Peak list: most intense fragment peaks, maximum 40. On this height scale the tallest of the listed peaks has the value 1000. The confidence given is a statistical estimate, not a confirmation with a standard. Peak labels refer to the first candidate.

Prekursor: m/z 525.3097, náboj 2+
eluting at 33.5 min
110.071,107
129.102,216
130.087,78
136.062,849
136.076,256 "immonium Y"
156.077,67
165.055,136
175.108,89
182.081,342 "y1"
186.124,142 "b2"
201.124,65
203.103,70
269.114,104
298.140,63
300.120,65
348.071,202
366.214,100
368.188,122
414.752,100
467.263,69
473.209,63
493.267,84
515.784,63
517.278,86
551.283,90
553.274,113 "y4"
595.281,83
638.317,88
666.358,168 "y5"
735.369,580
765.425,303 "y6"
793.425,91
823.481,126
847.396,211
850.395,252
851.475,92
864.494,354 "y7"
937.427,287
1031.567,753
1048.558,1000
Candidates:
#1 GKVVLSRQY, near certain, 99%
Calculated monoisotopic mass: 1048.6029 Da
Error: +1.8 ppm
Bond coverage: 5 of 8
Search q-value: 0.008
Source protein: Transmembrane emp24 domain-containing protein 4 (TMED4, Q7Z7H5)
Protein's organism: Homo sapiens
Precursor neutral mass: 1048.605 Da
Residues the ladder does not order: G1-K2, S6-Q8

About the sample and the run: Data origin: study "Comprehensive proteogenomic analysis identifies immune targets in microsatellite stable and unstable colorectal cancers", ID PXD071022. Source species: Homo sapiens. The sample: material: primary tumor tissue (colon); clinical group: colorectal adenocarcinoma; extract: HLA class I peptides (W6/32 immunoprecipitation). Undigested sample; no protease applied. Data acquired on Orbitrap Ascend.